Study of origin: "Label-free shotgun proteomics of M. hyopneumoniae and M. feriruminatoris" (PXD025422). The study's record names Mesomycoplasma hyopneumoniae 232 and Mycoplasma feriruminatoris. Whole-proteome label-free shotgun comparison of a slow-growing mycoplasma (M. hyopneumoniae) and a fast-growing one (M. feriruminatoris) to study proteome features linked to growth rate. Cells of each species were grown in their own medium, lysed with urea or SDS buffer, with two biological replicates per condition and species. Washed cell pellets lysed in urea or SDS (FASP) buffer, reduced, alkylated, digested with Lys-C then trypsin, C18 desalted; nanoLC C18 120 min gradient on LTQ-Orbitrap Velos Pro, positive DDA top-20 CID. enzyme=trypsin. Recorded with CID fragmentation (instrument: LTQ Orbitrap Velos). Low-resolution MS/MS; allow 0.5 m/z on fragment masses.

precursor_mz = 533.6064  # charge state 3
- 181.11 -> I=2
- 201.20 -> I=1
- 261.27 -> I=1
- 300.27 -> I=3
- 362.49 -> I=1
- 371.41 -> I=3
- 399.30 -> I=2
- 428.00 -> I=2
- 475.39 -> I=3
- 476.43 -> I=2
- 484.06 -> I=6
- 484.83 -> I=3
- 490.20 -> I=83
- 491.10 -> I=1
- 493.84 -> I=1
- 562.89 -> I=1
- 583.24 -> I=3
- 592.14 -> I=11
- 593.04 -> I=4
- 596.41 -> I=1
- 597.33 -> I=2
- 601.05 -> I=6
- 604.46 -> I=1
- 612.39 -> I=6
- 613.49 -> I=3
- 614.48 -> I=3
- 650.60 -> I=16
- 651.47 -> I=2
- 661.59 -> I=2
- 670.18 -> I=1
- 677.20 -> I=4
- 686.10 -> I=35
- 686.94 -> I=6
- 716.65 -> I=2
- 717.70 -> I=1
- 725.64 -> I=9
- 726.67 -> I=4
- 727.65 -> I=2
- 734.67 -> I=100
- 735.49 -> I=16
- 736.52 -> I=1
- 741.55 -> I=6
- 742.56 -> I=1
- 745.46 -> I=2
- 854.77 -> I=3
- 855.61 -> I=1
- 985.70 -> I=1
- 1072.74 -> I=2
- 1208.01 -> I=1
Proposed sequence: MPAVQSMIEHTLNK - 0.99
Mods: none
Monoisotopic mass: 1597.7956 Da
Explained intensity: 79%
Bond coverage: 9 of 13
From protein: Chaperone protein DnaK (dnaK, Q49539)
Protein positions: 318-331
Taxon: Mesomycoplasma hyopneumoniae
Measured neutral mass: 1597.797 Da
What each peak is:
- 181.11 -> I=2 unknown
- 201.20 -> I=1 unknown
- 261.27 -> I=1 unknown
- 300.27 -> I=3 b3
- 362.49 -> I=1 unknown
- 371.41 -> I=3 unknown
- 399.30 -> I=2 b4
- 428.00 -> I=2 y7^2+
- 475.39 -> I=3 y4
- 476.43 -> I=2 unknown
- 484.06 -> I=6 unknown
- 484.83 -> I=3 unknown
- 490.20 -> I=83 y13^3+
- 491.10 -> I=1 unknown
- 493.84 -> I=1 unknown
- 562.89 -> I=1 unknown
- 583.24 -> I=3 unknown
- 592.14 -> I=11 y10-H2O^2+
- 593.04 -> I=4 unknown
- 596.41 -> I=1 unknown
- 597.33 -> I=2 unknown
- 601.05 -> I=6 y10^2+
- 604.46 -> I=1 unknown
- 612.39 -> I=6 y5
- 613.49 -> I=3 unknown
- 614.48 -> I=3 b6
- 650.60 -> I=16 y11^2+
- 651.47 -> I=2 unknown
- 661.59 -> I=2 unknown
- 670.18 -> I=1 unknown
- 677.20 -> I=4 y12-H2O^2+
- 686.10 -> I=35 y12^2+
- 686.94 -> I=6 unknown
- 716.65 -> I=2 unknown
- 717.70 -> I=1 unknown
- 725.64 -> I=9 y13-H2O^2+
- 726.67 -> I=4 unknown
- 727.65 -> I=2 unknown
- 734.67 -> I=100 y13^2+
- 735.49 -> I=16 unknown
- 736.52 -> I=1 unknown
- 741.55 -> I=6 y6
- 742.56 -> I=1 y6 isotope
- 745.46 -> I=2 b7
- 854.77 -> I=3 y7
- 855.61 -> I=1 y7 isotope
- 985.70 -> I=1 unknown
- 1072.74 -> I=2 unknown
- 1208.01 -> I=1 unknown